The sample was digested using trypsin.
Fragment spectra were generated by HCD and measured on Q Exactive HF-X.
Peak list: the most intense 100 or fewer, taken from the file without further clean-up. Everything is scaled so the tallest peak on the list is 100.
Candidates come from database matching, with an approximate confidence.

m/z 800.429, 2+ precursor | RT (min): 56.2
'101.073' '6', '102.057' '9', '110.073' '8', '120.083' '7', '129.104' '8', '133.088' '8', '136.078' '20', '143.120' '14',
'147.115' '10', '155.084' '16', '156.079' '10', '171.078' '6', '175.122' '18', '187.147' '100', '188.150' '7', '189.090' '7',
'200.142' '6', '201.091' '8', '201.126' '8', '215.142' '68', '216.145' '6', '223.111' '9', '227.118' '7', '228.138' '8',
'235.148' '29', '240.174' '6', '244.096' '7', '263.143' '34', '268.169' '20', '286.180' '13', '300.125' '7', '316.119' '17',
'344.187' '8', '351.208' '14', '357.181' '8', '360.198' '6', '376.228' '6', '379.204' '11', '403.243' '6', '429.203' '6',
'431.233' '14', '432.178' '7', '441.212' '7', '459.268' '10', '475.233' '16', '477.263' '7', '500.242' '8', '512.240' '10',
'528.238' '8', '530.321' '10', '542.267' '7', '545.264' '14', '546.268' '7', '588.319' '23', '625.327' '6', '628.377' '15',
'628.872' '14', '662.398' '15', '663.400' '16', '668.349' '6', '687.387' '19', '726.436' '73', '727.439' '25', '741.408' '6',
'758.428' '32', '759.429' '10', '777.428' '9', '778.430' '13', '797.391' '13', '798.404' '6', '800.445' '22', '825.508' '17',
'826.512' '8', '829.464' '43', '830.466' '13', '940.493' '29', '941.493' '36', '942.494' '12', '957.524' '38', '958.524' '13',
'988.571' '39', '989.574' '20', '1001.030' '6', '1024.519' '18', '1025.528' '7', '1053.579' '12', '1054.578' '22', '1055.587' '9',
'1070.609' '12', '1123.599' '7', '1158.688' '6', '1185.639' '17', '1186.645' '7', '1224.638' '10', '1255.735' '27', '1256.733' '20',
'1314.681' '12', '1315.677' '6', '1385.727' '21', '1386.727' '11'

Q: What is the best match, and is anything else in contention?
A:
- TIAEDLQAAVINADR	0.99

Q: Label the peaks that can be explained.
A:
175.12 y1
475.23 y4
588.32 y5
687.39 y6
758.43 y7
829.46 y8
957.52 y9
1070.61 y10
1185.64 y11
1314.68 y12
1385.73 y13
215.14 b2
286.18 b3
940.49 y9-NH3
1053.58 y10-NH3
268.17 b3-H2O
512.24 b5-H2O
625.33 b6-H2O
187.15 a2
316.12 int(AED)
357.18 int(DLQ)
429.20 int(IAED)
101.07 imm. Q
102.06 imm. E
188.15 a2 13C
216.15 b2 13C
759.43 y7 13C
830.47 y8 13C
958.52 y9 13C
1186.65 y11 13C
1315.68 y12 13C
1386.73 y13 13C

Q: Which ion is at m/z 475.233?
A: At m/z 475.233: y4, corresponding to the last 4 residues (NADR), charge 1+.

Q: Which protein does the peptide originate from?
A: Glutamine--fructose-6-phosphate aminotransferase [isomerizing] (glmS, A0A1D2L2N9, Brochothrix thermosphacta), residues 279 to 293.

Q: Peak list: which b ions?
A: b2 and b3.

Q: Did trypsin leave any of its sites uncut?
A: Missed sites: 0.